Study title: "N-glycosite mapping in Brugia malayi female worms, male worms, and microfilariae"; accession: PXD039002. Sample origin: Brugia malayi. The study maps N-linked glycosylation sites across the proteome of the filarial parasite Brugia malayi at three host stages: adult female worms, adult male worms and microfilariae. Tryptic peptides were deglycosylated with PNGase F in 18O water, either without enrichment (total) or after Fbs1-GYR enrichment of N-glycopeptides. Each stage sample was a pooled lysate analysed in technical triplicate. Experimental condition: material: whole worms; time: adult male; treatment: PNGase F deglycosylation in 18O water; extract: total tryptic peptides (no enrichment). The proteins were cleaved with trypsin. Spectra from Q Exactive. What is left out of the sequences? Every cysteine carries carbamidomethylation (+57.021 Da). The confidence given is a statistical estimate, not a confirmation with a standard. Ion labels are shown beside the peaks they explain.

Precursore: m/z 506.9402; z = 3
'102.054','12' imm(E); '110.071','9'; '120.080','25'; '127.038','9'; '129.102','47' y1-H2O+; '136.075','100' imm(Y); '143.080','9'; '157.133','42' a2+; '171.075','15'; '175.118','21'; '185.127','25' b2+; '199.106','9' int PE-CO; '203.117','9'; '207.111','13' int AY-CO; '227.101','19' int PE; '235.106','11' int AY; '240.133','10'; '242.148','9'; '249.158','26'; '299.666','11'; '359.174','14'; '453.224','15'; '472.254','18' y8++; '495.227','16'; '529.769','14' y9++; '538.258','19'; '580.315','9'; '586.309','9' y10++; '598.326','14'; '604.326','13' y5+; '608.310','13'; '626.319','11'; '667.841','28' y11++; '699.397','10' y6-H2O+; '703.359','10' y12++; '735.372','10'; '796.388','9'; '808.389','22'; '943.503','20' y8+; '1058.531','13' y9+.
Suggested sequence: LAYIDPEIAEKEK (confidence 99%)
Modified residues: none
Molecular formula: C69H111N15O23
Calculated mass: 1517.7977 Da
Mass error: +0.7 ppm
Bonds covered: 6 of 12
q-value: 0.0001
Protein's organism: Brugia malayi
Residues whose order the peaks leave open: P6-I8, A9-K13